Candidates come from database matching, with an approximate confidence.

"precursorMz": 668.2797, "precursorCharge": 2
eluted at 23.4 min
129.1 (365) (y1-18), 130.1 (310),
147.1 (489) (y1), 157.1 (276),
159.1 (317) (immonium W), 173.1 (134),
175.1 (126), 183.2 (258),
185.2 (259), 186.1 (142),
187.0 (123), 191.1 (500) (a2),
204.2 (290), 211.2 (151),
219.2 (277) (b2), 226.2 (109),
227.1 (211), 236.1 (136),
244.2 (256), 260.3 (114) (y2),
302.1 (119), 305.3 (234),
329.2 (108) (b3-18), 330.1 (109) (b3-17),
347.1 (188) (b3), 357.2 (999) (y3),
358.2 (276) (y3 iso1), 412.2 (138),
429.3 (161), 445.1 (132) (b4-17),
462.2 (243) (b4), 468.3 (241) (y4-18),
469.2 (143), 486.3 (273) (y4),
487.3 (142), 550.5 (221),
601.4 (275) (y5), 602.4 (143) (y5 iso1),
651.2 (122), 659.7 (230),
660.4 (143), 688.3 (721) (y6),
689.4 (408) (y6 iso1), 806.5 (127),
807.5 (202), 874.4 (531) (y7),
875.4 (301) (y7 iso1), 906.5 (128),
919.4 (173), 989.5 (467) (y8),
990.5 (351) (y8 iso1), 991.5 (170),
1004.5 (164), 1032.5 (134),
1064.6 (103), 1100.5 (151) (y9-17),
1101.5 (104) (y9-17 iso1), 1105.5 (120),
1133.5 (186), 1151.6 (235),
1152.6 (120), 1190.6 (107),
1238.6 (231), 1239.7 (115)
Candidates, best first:
* DCQDWSDEPIK: high, 99%
Molecular formula: C56H82N14O22S; Calculated mass: 1334.5449 Da; Share of listed intensity explained: 54%; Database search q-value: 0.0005; Taxon: Mus musculus; Precursor neutral mass: 1334.545 Da; Residues the ladder does not order: D1-C2

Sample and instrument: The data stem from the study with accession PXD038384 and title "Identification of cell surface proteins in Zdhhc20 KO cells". Biological source: Mus musculus. Enzymatic digestion was performed using trypsin. Setup: Orbitrap Fusion Lumos, HCD. Fragment m/z values are accurate only to about 0.5.